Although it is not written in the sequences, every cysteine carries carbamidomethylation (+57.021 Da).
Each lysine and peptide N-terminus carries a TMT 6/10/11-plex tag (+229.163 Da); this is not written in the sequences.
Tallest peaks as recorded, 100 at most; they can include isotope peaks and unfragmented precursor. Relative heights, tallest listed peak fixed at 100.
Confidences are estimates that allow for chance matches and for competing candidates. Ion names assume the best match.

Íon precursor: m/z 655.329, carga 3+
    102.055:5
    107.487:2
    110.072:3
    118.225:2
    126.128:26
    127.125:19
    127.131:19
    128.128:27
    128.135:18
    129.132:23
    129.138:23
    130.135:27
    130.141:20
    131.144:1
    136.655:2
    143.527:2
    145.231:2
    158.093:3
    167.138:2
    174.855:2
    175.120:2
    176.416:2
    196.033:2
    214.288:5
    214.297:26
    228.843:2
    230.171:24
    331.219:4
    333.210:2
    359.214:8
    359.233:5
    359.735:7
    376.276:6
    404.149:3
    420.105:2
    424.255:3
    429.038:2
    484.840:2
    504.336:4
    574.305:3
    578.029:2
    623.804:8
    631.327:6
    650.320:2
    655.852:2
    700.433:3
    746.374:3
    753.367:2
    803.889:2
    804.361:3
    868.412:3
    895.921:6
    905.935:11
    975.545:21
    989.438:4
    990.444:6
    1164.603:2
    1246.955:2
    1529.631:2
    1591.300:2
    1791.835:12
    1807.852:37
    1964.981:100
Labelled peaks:
E immonium 102.055
reporter 126.128
reporter 127.125
reporter 127.131
reporter 128.128
reporter 128.135
reporter 129.132
reporter 129.138
reporter 130.135
reporter 130.141
reporter 131.144
tag ion 230.171
a1+ 331.219
b1+ 359.214
y4++ 359.233
y1+ 376.276
y2+ 504.336
b3+ 574.305
b4+ 631.327
y4-NH3+ 700.433
y6+ 975.545
b7+ 989.438
Interpretation: ETNGNEDEEGRQK
ID confidence: 99%
Modifications: only the fixed ones
Monoisotopic mass: 1962.9649 Da
Share of listed intensity explained: 51%
Backbone bonds with an ion: 7 of 12
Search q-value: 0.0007
From protein: Probable ATP-dependent RNA helicase DDX23 (DDX23, Q9BUQ8)
Neutral mass: 1962.965 Da
Residues the ladder does not order: T2-N3, N5-D7, G10-R11

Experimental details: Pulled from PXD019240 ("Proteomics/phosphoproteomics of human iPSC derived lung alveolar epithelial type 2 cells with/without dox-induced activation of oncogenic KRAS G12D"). This one is from Homo sapiens. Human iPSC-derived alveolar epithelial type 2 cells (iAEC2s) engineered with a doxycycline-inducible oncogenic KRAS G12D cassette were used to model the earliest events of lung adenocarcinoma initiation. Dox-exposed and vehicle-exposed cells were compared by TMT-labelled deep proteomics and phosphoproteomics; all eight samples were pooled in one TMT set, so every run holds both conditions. Conditions of this sample: strain: iPSC line with NKX2-1 GFP and SFTPC tdTomato reporters; material: iPSC-derived alveolar epithelial type 2 cells; genotype: doxycycline-inducible KRAS G12D in AAVS1; extract: whole proteome; tmt mix: doxycycline vs vehicle. The protein sample was treated with trypsin for digestion. Spectra from Q Exactive HF-X. The software merged each recognised isotope cluster into one peak at charge 1.